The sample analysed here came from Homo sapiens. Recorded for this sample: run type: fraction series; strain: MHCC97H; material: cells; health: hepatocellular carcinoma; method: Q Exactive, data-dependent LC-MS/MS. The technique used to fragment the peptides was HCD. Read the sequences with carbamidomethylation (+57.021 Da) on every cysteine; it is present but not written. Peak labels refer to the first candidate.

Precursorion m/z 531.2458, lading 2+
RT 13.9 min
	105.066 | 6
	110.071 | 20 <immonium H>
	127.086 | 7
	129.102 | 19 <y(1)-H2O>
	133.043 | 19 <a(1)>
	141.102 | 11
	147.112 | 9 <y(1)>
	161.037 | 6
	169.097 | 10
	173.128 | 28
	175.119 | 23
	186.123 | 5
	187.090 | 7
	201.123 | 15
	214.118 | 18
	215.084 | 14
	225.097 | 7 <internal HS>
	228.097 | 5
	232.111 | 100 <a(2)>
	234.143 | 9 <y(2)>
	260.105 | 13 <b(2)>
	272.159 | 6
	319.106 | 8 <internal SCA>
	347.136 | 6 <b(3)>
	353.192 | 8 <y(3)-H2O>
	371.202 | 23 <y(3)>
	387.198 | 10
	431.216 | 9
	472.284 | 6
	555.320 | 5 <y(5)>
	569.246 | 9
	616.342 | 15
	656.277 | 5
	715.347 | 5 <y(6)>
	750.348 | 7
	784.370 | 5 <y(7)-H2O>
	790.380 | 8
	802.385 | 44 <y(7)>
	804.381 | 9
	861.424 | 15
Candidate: CVSCAIHSK
Confidence: confident, 99%
Lower-ranked matches: none
Modifications: only the fixed ones
Molecular formula: C42H72N14O14S2
Share of listed intensity explained: 54%
Precursor neutral mass: 1060.477 Da